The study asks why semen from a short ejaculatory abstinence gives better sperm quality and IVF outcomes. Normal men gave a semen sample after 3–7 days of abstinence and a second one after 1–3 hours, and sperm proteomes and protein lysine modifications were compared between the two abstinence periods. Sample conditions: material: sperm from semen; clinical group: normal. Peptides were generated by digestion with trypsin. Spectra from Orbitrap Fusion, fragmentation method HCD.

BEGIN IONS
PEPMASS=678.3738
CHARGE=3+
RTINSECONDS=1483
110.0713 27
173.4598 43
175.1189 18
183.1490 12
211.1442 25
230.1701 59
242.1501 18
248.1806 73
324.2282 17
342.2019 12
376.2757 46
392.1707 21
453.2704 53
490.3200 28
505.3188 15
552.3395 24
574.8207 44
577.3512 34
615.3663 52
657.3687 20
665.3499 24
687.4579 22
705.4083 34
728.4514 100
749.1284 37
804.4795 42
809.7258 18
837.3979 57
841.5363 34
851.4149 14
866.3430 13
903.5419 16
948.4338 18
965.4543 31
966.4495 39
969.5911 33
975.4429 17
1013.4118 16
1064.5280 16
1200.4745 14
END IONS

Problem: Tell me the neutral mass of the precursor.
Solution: 2032.100 Da, where the mass equals 3 times (m/z − 1.00728).

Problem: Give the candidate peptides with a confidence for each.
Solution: [TMT6plex]-VQSAILQVQGDC[Carbamidomethyl]EK[TMT6plex]
Assignment confidence: 99%

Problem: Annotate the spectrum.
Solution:
b5: 728.4514
tag ion: 230.1701
y5: 837.3979
b4: 615.3663
y1: 376.2757
b6: 841.5363
b7: 969.5911
y6: 965.4543
y3: 665.3499
y6-NH3: 948.4338
y7: 1064.5280
y2: 505.3188
Probable co-eluting peptide: [TMT6plex]-DFPFDDC[Carbamidomethyl]GR, 2+, precursor 679.30. Ions: y1 175.1189, y3 392.1707, b5 851.4149, y7 866.3430, y8 1013.4118